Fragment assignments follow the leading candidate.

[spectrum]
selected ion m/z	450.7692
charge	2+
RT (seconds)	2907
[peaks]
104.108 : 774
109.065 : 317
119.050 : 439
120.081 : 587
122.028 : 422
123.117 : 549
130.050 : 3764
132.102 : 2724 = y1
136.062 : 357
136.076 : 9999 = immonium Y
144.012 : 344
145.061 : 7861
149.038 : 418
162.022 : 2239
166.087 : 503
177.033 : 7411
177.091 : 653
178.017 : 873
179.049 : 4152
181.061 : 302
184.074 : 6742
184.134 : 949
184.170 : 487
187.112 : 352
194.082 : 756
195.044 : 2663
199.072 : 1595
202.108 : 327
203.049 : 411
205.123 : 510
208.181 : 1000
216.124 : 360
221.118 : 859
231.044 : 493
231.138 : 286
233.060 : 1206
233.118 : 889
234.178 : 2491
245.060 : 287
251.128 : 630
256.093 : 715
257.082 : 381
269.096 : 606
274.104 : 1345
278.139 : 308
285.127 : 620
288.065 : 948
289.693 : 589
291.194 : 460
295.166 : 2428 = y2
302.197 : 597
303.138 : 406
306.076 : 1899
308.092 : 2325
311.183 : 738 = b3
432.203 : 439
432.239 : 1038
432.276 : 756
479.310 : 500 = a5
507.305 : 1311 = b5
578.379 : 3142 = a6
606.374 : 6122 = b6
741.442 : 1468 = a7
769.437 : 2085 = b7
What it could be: {"GPRPVVYL": "90%"}
Molecular formula: C43H69N11O10
Share of listed intensity explained: 31%
Protein: Lysosomal acid lipase/cholesteryl ester hydrolase (Lipa, Q9Z0M5)
Protein positions: 75-82
Species: Mus musculus
Measured neutral mass: 899.524 Da
Order taken from the database: G1-R3, P4-V5

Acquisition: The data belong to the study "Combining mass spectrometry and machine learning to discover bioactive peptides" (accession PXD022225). Taxon: Mus musculus. The sample: material: liver; strain: C57BL/KS; genotype: Lepr db/+; health: lean control; time: age 15 weeks. No enzymatic digestion preceded the measurement of these peptides. Note that fragmentation was by HCD.